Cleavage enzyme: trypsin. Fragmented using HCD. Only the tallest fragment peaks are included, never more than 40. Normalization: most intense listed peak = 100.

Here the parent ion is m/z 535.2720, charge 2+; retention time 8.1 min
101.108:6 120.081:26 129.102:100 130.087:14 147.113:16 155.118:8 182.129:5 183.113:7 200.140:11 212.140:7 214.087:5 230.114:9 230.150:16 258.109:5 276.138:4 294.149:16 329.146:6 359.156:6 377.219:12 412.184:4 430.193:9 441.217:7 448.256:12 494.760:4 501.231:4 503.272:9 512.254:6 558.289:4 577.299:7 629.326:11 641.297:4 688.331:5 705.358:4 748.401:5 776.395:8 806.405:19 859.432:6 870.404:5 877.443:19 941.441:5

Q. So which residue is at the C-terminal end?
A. Lysine, symbol K.

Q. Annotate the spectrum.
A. 101.108 -> a1; 120.081 -> imm(F); 129.102 -> y1-H2O; 130.087 -> y1-NH3; 147.113 -> y1; 182.129 -> b2-H2O; 183.113 -> b2-NH3; 200.140 -> b2; 230.150 -> y2-CH4SO; 276.138 -> y2-H2O; 294.149 -> y2; 329.146 -> internal QEA; 359.156 -> internal TQE; 377.219 -> y3-CH4SO; 430.193 -> internal ATQE; 441.217 -> y3; 448.256 -> y4-CH4SO; 503.272 -> p-CH4SO++; 512.254 -> y4; 558.289 -> b5; 577.299 -> y5-CH4SO; 629.326 -> b6; 641.297 -> y5; 705.358 -> y6-CH4SO; 748.401 -> a7; 776.395 -> b7; 806.405 -> y7-CH4SO; 859.432 -> b8-CH4SO; 870.404 -> y7; 877.443 -> y8-CH4SO; 941.441 -> y8

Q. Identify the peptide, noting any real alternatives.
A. {"KATQEAFM[+15.9949]K": "very high, 99%"}

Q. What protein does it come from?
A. Fructose-bisphosphate aldolase B (Aldob, Q91Y97), residues 322 to 330.